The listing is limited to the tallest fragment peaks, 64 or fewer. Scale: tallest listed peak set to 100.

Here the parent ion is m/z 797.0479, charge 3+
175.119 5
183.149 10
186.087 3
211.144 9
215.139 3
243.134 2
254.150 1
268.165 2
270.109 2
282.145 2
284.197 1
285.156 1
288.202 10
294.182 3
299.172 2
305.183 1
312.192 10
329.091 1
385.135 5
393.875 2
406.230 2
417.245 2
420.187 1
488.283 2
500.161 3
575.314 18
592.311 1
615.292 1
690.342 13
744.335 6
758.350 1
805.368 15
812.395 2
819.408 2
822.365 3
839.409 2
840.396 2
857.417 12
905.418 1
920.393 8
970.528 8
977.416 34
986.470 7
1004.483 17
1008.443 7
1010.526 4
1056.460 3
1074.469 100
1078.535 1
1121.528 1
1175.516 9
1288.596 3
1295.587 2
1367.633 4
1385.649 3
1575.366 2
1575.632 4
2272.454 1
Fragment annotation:
175.12  y1
183.15  internal PL-CO
186.09  internal GQ
211.14  internal PL
215.14  internal LT
243.13  internal LE
270.11  internal PGD
285.16  b3
288.20  y2
294.18  internal PLT-H2O
312.19  internal PLT
385.14  internal PGDD
417.25  y3
488.28  y4
500.16  internal PGDDD
575.31  y5
615.29  b6
690.34  y6
744.34  b7
758.35  y14-NH3++
805.37  y7
839.41  b8-H2O
840.40  b8-NH3
857.42  b8
920.39  y8
977.42  y9
986.47  b9-H2O
1004.48  b9
1056.46  y10-H2O
1074.47  y10
1175.52  y11
1288.60  y12
1367.63  y13-H2O
1385.65  y13
Proposed sequence: VGQGC(cam)LELFPLTPGDDDSAELR (99%)
Modifications: carbamidomethylation on C5 | Molecular formula: C102H161N27O37S | Theoretical neutral mass: 2388.1267 Da | Mass error: -2.0 ppm | Share of listed intensity explained: 85% | Bond coverage: 17 of 21 | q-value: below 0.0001 | Measured neutral mass: 2388.122 Da

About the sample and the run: Organism of origin: Schistosoma mansoni. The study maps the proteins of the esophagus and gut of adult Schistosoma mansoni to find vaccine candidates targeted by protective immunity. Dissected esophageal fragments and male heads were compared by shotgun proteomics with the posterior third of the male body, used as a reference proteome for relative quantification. Experimental condition: material: esophageal fragment; time: adult, 45 days after mouse infection. Proteolysis was carried out with trypsin.